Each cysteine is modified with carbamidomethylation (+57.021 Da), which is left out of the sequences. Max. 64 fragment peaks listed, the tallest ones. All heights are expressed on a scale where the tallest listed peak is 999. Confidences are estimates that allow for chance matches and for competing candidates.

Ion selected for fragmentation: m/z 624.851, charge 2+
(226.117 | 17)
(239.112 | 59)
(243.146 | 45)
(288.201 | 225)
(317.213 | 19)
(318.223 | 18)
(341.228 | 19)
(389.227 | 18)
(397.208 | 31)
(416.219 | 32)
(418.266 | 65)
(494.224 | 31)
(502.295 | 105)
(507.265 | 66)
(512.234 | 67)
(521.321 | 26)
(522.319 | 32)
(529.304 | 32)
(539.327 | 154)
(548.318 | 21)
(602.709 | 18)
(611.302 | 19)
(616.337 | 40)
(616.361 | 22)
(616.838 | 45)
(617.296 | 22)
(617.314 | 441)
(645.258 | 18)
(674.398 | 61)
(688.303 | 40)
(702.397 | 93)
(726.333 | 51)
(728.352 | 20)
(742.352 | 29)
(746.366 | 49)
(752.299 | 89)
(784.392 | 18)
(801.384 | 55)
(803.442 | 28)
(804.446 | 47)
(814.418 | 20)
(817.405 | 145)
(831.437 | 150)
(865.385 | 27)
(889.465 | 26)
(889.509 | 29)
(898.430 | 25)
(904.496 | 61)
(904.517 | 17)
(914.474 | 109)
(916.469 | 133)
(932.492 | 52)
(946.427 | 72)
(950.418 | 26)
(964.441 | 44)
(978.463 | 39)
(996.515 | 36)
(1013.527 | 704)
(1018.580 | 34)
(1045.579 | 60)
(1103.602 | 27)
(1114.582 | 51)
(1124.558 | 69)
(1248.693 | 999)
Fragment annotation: 317.21 y(3), 418.27 y(4), 341.23 b(3), 539.33 b(5), 702.40 b(6), 831.44 b(7), 416.22 b(7)^2, 932.49 b(8), 1045.58 b(9), 529.30 y(5)-18, 397.21 y(7)-18^2, 521.32 b(5)-18, 814.42 b(7)-17, 914.47 b(8)-18, 674.40 a(6), 803.44 a(7), 616.34 prec-17^2, 1248.69 prec, 616.84 prec-17^2 isotope
Best candidate: RLAPTYETLGK (0.99)
Calculated monoisotopic mass: 1247.6874 Da
Backbone bonds with an ion: 6 of 10
Species: Schizosaccharomyces pombe

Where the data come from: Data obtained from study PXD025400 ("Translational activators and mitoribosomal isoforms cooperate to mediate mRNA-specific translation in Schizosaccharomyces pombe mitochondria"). The specimen is from Schizosaccharomyces pombe 927. Recorded for this sample: material: mitochondria; extract: anti-cMyc immunoprecipitate. Proteolysis: trypsin. Source instrument: timsTOF Pro.